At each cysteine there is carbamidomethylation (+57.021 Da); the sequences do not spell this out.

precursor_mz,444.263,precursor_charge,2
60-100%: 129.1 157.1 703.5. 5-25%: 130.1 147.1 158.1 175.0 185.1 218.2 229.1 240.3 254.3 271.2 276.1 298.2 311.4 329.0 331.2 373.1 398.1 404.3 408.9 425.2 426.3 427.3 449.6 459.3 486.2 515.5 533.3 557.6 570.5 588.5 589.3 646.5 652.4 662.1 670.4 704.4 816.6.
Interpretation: ALDEKIAK (confidence 0.99)
Modifications: none
Matched intensity: 66%
Backbone bonds with an ion: 7 of 7
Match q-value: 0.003
Protein: Nucleolar GTP-binding protein 2 (GNL2, Q13823)
Location: 599-606
Precursor neutral mass: 886.511 Da
Fragment matches:
y1-H2O: 129.1
y1: 147.1
a2: 157.1
b2: 185.1
y2: 218.2
y3: 331.2
y7(2+): 408.9
y4: 459.3
b5: 557.6
y5-H2O: 570.5
y5: 588.5
b6-H2O: 652.4
b6: 670.4
y6: 703.5
y6+i: 704.4
y7: 816.6

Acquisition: The sample comes from Homo sapiens. Sample conditions: strain: Huh7; material: cell lysate; treatment: immunoprecipitation with anti-PC4 antibody; extract: anti-PC4 immunoprecipitate. The proteins had been digested by trypsin. MS instrument: Orbitrap Fusion | fragmentation: HCD. Fragment tolerance: 0.5 m/z.